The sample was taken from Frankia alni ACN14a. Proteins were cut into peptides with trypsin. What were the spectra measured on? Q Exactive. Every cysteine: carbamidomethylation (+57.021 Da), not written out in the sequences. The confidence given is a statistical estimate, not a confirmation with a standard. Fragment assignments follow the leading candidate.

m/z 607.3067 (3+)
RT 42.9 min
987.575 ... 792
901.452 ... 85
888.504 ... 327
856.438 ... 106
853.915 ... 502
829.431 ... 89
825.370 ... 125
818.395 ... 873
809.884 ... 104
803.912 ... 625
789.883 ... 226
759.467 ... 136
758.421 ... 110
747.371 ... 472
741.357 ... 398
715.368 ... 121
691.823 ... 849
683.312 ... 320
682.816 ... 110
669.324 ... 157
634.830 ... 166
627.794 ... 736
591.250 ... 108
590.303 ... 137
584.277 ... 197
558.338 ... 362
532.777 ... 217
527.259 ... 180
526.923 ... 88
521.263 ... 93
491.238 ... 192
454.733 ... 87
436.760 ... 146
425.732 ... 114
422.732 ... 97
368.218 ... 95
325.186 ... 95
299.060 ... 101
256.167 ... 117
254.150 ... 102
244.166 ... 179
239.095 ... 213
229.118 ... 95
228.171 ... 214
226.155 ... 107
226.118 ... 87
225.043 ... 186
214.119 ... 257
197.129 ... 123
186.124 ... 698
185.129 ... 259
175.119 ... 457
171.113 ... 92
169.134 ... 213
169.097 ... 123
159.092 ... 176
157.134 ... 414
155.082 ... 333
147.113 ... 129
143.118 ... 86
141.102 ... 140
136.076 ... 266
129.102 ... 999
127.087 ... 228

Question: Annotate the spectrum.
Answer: 175.12 -> y1 +R, 491.24 -> y9²⁺, 584.28 -> y10²⁺ +W, 627.79 -> y11²⁺ +S, 691.82 -> y12²⁺ +Q, 741.36 -> y13²⁺ +V, 789.88 -> y14²⁺ +P, 526.92 -> y14³⁺, 818.40 -> y15²⁺ +G, 853.92 -> y16²⁺ +A, 185.13 -> b2 +LA, 682.82 -> y12-H2O²⁺, 683.31 -> y12-NH3²⁺, 809.88 -> y15-NH3²⁺, 157.13 -> a2, 226.12 -> int(AGP), 254.15 -> int(GPV), 325.19 -> int(PVQ), 159.09 -> imm. W

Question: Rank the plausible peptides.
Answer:
* LAGPVQSWGGGSMFNRR: 0.99